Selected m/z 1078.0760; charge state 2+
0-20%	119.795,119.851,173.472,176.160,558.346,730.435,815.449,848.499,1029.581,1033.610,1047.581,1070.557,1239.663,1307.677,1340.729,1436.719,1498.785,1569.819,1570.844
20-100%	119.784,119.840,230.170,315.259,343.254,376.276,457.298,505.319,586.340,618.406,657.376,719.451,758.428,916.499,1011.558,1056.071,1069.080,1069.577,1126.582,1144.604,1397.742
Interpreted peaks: 376.276 = y1 +K(+229.16), 505.319 = y2 +E, 618.406 = y3 +L, 719.451 = y4 +T, 848.499 = y5 +E, 1011.558 = y6 +Y, 1126.582 = y7 +D, 1239.663 = y8 +I, 1340.729 = y9 +T, 1397.742 = y10 +G, 1498.785 = y11 +T, 1569.819 = y12 +A, 343.254 = b1 +(+229.16)-L, 457.298 = b2 +N, 586.340 = b3 +E, 657.376 = b4 +A, 758.428 = b5 +T, 815.449 = b6 +G, 916.499 = b7 +T, 1029.581 = b8 +I, 1144.604 = b9 +D, 1307.677 = b10 +Y, 1436.719 = b11 +E, 315.259 = a1, 558.346 = a3, 730.435 = a5, 1069.080 = prec-18^2, 1069.577 = prec-17^2, 230.170 = intact tag
Shortlist: {"(+229.16)-LNEATGTIDYETLEK(+229.16)": 0.90}
Modifications: a TMT 6/10/11-plex tag on the N-terminus and a TMT 6/10/11-plex tag on K15
Elemental formula: C89[13C]8H157N19[15N]2O33
Calculated mass: 2154.1462 Da
Error: -4.0 ppm
Bond coverage: 14 of 14
From protein: Serine hydroxymethyltransferase (CHLRE_09g411900v5, A8J4R9)
Location: 195-209
Precursor neutral mass: 2154.137 Da

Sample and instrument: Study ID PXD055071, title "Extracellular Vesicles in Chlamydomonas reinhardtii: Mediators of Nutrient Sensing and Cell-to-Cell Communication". The sample material stems from Chlamydomonas reinhardtii. Recorded for this sample: material: extracellular vesicles from culture medium. For digestion, trypsin was used. Acquisition: HCD on Orbitrap Fusion.